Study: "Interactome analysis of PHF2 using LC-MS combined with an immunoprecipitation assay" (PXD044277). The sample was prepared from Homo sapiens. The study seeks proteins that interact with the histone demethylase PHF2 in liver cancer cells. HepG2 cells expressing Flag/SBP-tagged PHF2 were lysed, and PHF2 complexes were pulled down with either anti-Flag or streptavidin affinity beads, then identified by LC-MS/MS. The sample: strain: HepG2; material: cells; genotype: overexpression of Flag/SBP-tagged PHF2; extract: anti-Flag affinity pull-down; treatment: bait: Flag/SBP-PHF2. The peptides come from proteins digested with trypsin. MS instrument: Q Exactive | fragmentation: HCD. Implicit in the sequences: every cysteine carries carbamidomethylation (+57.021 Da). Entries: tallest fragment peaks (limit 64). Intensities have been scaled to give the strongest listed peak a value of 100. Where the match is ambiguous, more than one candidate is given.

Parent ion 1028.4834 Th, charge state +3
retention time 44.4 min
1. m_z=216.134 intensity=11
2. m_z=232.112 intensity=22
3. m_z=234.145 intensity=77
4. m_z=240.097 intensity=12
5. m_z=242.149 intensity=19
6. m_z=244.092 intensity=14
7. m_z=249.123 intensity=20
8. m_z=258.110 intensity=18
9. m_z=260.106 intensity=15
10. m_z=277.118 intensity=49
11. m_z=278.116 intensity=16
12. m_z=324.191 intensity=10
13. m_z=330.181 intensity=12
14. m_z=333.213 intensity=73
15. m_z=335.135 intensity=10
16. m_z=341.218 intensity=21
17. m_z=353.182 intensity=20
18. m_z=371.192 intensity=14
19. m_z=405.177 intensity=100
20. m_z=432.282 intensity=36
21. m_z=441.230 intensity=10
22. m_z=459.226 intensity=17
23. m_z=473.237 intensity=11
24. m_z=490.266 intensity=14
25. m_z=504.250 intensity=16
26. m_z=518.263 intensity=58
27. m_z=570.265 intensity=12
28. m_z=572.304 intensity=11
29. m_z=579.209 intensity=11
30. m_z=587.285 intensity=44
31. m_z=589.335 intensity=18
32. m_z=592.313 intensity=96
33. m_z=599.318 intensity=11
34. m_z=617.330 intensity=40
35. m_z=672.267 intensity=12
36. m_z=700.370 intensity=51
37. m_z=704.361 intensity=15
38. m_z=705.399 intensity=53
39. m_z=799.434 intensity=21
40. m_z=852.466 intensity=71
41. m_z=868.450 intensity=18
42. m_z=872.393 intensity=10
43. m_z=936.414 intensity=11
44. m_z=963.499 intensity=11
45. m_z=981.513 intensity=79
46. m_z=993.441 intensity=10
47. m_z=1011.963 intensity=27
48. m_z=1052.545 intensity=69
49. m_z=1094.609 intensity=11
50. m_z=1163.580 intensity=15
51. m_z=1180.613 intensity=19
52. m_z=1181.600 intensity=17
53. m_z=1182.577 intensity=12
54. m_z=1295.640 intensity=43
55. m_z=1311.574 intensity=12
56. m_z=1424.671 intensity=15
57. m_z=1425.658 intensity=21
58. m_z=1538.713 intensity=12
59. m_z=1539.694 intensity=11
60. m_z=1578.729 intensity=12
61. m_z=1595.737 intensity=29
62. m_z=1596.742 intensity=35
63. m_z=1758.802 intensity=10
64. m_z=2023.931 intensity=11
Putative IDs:
1. FEQLVSIGSSYNYGNEDQAEFLCVVSK: 99%
Modifications: only the fixed ones; Molecular formula: C136H203N33O47S; Calculated mass: 3082.4230 Da; Error: +1.7 ppm; Backbone bonds with an ion: 19 of 26; Organism: Homo sapiens; Precursor neutral mass: 3082.428 Da; Stretches of unproven order: F1-E2, I7-N12, S26-K27
Fragment annotation:
y2-H2O: 216.134
int. CV-CO: 232.112
y2: 234.145
int. EQ-H2O: 240.097
int. QL: 242.149
int. NE: 244.092
a2: 249.123
int. EQ: 258.110
int. CV: 260.106
b2: 277.118
int. YN: 278.116
y3: 333.213
int. NYG: 335.135
int. QLV: 341.218
int. EQL-H2O: 353.182
int. EQL: 371.192
b3: 405.177
y4: 432.282
a4: 490.266
b4: 518.263
a5: 589.335
y5: 592.313
b5-H2O: 599.318
b5: 617.330
b6: 704.361
y6: 705.399
b7-H2O: 799.434
y7: 852.466
y8-H2O: 963.499
y8: 981.513
y9: 1052.545
y10-NH3: 1163.580
y10: 1180.613
y11: 1295.640
y12: 1424.671
y13: 1538.713
y14: 1595.737
y14 M+1: 1596.742
y15: 1758.802